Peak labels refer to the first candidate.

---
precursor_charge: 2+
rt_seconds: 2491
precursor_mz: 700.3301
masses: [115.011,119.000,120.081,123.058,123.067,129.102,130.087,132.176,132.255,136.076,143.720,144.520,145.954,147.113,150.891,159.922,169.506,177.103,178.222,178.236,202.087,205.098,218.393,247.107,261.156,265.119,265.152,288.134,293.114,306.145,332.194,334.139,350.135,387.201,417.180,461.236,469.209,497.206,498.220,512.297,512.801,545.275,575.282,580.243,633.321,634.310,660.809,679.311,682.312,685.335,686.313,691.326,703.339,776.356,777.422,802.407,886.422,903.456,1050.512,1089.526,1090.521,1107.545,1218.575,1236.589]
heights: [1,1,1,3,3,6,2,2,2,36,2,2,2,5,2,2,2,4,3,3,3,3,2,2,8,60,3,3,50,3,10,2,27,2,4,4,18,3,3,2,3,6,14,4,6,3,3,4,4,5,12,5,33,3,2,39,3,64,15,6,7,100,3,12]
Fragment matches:
147.113,y1 +K
261.156,y2 +N
332.194,y3 +A
461.236,y4 +E
575.282,y5 +N
703.339,y6 +Q
802.407,y7 +V
903.456,y8 +T
1107.545,y10 +GF
1236.589,y11 +E
293.114,b2 +YE
350.135,b3 +G
497.206,b4 +F
129.102,y1-H2O
130.087,y1-NH3
685.335,y6-H2O
686.313,y6-NH3
886.422,y8-NH3
1089.526,y10-H2O
1090.521,y10-NH3
545.275,y10-H2O++
1218.575,y11-H2O
580.243,b5-H2O
679.311,b6-H2O
265.119,a2
469.209,a4
691.326,p-H2O++
177.103,int GF-CO
205.098,int GF
288.134,int GFT-H2O
306.145,int GFT
334.139,int EGF
120.081,immonium F
136.076,immonium Y
Peptide call: YEGFTVQNEANK
Reliability: 0.99
Calculated monoisotopic mass: 1398.6416 Da; Explained intensity: 87%; Backbone bonds with an ion: 11 of 11; Measured neutral mass: 1398.646 Da; Cleavage: one end was not made by the enzyme; Residues whose order the peaks leave open: none

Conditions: The peptides result from digestion with trypsin. The instrument in this experiment was Orbitrap Fusion Lumos; ions were fragmented by HCD.